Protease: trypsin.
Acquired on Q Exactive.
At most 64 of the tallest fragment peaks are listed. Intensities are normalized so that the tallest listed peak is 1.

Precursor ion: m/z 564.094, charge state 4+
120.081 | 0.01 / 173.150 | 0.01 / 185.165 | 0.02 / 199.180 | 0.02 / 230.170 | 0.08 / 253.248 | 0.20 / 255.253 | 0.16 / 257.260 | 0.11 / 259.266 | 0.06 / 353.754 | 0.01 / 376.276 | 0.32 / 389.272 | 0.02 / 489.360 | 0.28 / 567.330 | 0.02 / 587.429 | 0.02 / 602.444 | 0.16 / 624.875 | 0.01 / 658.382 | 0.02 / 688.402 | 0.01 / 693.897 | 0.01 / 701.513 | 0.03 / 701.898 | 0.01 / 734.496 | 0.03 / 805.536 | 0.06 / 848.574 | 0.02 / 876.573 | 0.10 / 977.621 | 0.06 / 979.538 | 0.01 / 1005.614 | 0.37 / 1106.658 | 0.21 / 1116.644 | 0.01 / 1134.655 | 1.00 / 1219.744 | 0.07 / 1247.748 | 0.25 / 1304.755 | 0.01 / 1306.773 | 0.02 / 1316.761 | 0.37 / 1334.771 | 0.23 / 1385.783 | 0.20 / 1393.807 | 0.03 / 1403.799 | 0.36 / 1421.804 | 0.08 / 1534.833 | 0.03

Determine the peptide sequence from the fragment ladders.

The precursor has m/z 564.094 and charge 4+, which gives a neutral mass of 2252.347 Da.

y series, C-terminal end first, starting from the mass of water plus a proton (19.018):
y1 376.276: +357.258 = K(+229.16)
y2 489.360: +113.084 = L/I
y3 602.444: +113.084 = L/I
y4 701.513: +99.069 = V
Interval from the last y ion to the full peptide (MH+): 1551.84 = an unassigned stretch

b ions in order from the N-terminus, measured from a proton (1.007):
b1 587.429: +586.422 = K(+229.16) with the terminal +229.16
b2 734.496: +147.067 = F
b3 805.536: +71.040 = A
b4 876.573: +71.037 = A
b5 1005.614: +129.041 = E
b6 1134.655: +129.041 = E
b7 1247.748: +113.093 = L/I
b8 1334.771: +87.023 = S
b9 1421.804: +87.033 = S

Across the two ladders, b 1421.804 to the complement of y 701.513: 131.04 = M

Assigned peptide [TMT6plex]-K[TMT6plex]FAAEEISSMVLIK[TMT6plex], theoretical mass 2252.342 Da. Telling L from I takes more than these masses.

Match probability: 99%
Peak assignments: 120.081 = F immonium; 230.170 = intact tag; 376.276 = y1; 489.360 = y2; 587.429 = b1; 602.444 = y3; 624.875 = y9^2; 701.513 = y4; 734.496 = b2; 805.536 = b3; 848.574 = a4; 876.573 = b4; 977.621 = a5; 1005.614 = b5; 1106.658 = a6; 1116.644 = b6-18; 1134.655 = b6; 1219.744 = a7; 1247.748 = b7; 1306.773 = a8; 1316.761 = b8-18; 1334.771 = b8; 1393.807 = a9; 1403.799 = b9-18; 1421.804 = b9; 1534.833 = b10-18